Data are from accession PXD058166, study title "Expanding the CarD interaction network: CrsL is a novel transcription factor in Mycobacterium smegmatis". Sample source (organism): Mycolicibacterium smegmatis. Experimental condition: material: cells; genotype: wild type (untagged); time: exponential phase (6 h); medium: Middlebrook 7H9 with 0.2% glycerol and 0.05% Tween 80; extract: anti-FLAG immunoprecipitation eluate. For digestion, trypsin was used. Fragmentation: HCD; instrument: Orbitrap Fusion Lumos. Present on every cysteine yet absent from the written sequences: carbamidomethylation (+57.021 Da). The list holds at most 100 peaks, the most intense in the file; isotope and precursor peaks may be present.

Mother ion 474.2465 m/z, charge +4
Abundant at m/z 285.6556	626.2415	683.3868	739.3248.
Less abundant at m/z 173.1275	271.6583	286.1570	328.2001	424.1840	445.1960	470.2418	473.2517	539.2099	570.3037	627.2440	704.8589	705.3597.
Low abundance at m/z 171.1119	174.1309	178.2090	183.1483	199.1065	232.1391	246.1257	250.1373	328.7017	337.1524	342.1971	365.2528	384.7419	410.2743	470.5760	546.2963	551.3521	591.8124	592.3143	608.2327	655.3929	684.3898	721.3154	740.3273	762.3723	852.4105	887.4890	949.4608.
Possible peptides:
* SLGIDPETGHEIVAKDGR, 90%
Elemental formula: C80H132N24O29
Precursor error: -1.2 ppm
Cleavages seen: 6 of 17
Protein: DNA topoisomerase 1 (topA, A0R5D9)
Species: Mycolicibacterium smegmatis
Neutral mass: 1892.957 Da
Peak labels:
  173.1275 a2
  174.1309 a2 isotope
  232.1391 y2
  470.2418 y13+++
  470.5760 y13+++ isotope
  546.2963 y5
  591.8124 y11++
  592.3143 y11++ isotope
  704.8589 y13++
  705.3597 y13++ isotope
  762.3723 y14++
  852.4105 b9-H2O
  887.4890 y8